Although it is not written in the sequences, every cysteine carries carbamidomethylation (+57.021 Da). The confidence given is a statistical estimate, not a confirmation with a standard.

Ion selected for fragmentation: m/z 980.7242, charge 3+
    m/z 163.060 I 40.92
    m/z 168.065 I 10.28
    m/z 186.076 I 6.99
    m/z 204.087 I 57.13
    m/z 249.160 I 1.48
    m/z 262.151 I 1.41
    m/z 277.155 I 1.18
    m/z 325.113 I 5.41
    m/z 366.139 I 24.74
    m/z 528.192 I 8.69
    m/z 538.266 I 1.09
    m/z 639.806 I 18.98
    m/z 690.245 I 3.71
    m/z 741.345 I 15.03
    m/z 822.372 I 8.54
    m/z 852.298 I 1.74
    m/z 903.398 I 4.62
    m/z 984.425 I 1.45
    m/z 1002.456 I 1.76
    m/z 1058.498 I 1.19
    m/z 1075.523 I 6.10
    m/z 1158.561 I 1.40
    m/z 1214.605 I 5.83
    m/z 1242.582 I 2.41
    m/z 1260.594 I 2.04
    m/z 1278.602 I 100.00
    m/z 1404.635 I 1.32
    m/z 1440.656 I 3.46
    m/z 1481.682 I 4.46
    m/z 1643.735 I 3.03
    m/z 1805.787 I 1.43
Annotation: ox HexNAc-2H2O = 168.07; ox HexNAc-H2O = 186.08; ox HexNAc = 204.09; a2 = 249.16; y2 = 262.15; b2 = 277.16; ox HexHexNAc = 366.14; ox Hex2HexNAc = 528.19; Y0(2+) = 538.27; Y1(2+) = 639.81; Y2(2+) = 741.35; Y3(2+) = 822.37; Y4(2+) = 903.40; Y5(2+) = 984.43; Y0 = 1075.52; Y1 = 1278.60; Y2 = 1481.68; Y3 = 1643.74; Y4 = 1805.79
Top candidate: LYYM[+15.9949]N[+1864.6342]LSR (0.90)
Mods: oxidation on M4 and an N-glycan of composition HexNAc2Hex9 on N5; Molecular formula: C118H190N14O69S; Precursor mass error: -0.1 ppm; Share of listed intensity explained: 80%; Bond coverage: 2 of 7; Measured neutral mass: 2939.151 Da; Stretches of unproven order: L1-Y2, Y3-L6, S7-R8

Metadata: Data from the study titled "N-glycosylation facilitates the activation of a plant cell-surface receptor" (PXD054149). Sample: Arabidopsis thaliana. The study investigates how N-glycosylation of the plant receptor kinase MIK2 promotes recognition of SCOOP peptides and co-receptor BAK1 binding. MIK2-HA was immunopurified from transgenic Arabidopsis seedlings and its N-glycosylation sites were mapped by LC-MS/MS; a single run is provided. Conditions of this sample: material: seedlings, MIK2-HA gel band; genotype: 35S::MIK2-HA overexpression; time: 2 weeks; medium: 1/2 MS plates; extract: anti-HA immunoprecipitation, in-gel trypsin digest. Protease for the digest: trypsin. Instrument used: Orbitrap Fusion Lumos. Fragmentation used: HCD.